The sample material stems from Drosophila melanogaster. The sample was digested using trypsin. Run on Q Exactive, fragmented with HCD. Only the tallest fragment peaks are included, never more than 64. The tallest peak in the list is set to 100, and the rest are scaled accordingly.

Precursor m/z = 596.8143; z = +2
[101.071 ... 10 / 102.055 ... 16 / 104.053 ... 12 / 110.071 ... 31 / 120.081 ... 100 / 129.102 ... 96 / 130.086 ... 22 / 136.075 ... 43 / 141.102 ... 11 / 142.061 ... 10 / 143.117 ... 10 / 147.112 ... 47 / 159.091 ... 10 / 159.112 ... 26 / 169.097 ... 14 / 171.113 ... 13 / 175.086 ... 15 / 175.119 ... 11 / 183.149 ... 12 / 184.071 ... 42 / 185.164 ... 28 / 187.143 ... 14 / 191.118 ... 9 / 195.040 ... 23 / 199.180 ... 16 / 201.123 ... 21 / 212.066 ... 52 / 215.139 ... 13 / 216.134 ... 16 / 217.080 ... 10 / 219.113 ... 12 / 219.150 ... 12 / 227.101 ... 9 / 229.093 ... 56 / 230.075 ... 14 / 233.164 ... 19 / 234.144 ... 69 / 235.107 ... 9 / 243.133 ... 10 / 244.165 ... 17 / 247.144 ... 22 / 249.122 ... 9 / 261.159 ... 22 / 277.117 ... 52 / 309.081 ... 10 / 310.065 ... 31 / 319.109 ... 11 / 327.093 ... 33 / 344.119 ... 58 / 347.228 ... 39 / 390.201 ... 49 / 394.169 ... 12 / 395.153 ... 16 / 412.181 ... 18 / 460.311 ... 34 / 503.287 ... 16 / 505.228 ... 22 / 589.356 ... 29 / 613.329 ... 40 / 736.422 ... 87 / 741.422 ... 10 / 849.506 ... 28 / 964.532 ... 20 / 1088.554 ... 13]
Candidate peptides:
#1 NNDIFELLSK (high, 99%)
Modified residues: none | Formula: C53H85N13O18 | Intensity explained: 63% | Protein match: DNA replication licensing factor Mcm3 (Mcm3, Q9XYU1) | Location: 287-296 | Organism: Drosophila melanogaster | Measured neutral mass: 1191.614 Da | Stretches of unproven order: none
Fragment annotation: imm(E) (102.055); imm(F) (120.081); y1-H2O (129.102); y1-NH3 (130.086); y1 (147.112); internal-LS (201.123); b2-NH3 (212.066); internal-EL-CO (215.139); y2-H2O (216.134); b2 (229.093); internal-ND (230.075); internal-IF-CO (233.164); y2 (234.144); internal-EL (243.133); internal-FE-CO (249.122); internal-IF (261.159); internal-FE (277.117); b3-NH3 (327.093); b3 (344.119); y3 (347.228); internal-IFE (390.201); y4 (460.311); internal-IFEL (503.287); internal-DIFE (505.228); y5 (589.356); y6 (736.422); y7 (849.506); y8 (964.532)